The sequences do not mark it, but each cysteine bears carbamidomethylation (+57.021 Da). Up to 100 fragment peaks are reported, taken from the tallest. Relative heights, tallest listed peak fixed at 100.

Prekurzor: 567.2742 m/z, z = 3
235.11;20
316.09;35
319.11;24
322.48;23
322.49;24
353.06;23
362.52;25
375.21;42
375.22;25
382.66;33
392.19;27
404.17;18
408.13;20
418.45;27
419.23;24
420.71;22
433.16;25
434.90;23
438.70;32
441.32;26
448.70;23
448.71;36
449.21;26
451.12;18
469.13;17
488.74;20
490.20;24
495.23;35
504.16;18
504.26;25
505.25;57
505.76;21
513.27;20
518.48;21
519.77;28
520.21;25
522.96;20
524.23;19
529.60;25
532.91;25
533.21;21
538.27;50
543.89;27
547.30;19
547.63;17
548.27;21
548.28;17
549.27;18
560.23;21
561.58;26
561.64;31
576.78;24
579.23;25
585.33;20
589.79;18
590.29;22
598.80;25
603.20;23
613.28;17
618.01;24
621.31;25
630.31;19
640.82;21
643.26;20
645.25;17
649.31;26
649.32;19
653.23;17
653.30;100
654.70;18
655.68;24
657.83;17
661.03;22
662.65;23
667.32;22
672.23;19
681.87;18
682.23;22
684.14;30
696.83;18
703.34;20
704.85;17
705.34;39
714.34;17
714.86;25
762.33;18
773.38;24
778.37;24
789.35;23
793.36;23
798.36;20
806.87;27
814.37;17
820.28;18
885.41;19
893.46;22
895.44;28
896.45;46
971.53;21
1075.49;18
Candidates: {"SGEETTSLK(gg)DYVTR": "secure"}
Modified residues: a diglycine remnant of ubiquitin on K9; Precursor mass error: -3.1 ppm; Bond coverage: 10 of 13; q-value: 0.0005; Precursor neutral mass: 1698.801 Da
Labelled peaks:
  653.30 y5
  505.25 y7 2+
  538.27 y4
  375.21 y3
  448.71 y6 2+
  561.64 precursor-H2O 3+
  895.44 y6
  806.87 y13 2+
  649.31 y10 2+
  504.26 b5
  598.80 y9 2+
  778.37 y12 2+
  548.27 y8 2+
  524.23 b9 2+

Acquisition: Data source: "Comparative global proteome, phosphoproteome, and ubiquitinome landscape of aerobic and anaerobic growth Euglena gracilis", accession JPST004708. The sample was obtained from Euglena gracilis. Recorded for this sample: strain: NIES-48; material: cells; treatment: anaerobic (sealed, dark, no shaking, 2 days); medium: nitrogen-free modified Cramer-Myers medium pH 3.5; extract: K-epsilon-GG ubiquitin remnant peptide enrichment; method: timsTOF HT, 60 min gradient, DDA. Peptides were produced with trypsin as the protease. Low-resolution MS/MS; allow 0.5 m/z on fragment masses.